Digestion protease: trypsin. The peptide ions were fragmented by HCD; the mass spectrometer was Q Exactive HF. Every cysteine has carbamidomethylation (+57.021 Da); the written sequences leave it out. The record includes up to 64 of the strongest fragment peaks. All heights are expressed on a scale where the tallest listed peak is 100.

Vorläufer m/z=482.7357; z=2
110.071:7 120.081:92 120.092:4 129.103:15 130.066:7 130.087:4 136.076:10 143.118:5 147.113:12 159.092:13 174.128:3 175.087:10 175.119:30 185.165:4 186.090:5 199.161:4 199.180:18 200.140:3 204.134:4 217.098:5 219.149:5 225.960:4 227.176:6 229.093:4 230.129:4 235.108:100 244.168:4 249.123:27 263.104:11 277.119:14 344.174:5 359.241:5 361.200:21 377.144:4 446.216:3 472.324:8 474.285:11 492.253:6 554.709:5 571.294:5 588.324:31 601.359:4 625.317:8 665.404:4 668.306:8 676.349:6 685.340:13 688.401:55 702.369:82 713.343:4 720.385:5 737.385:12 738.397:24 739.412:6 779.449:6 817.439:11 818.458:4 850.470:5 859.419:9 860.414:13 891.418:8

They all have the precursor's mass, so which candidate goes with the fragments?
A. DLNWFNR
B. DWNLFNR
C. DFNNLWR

C; DFNNLWR.

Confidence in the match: very strong, 98%
Explained peaks:
mz,ion
120.081,imm. F
159.092,imm. W
175.119,y1
229.093,int(NN)
235.108,a2
263.104,b2
344.174,y2-NH3
361.200,y2
377.144,b3
474.285,y3
571.294,y4-NH3
588.324,y4
685.340,y5-NH3
702.369,y5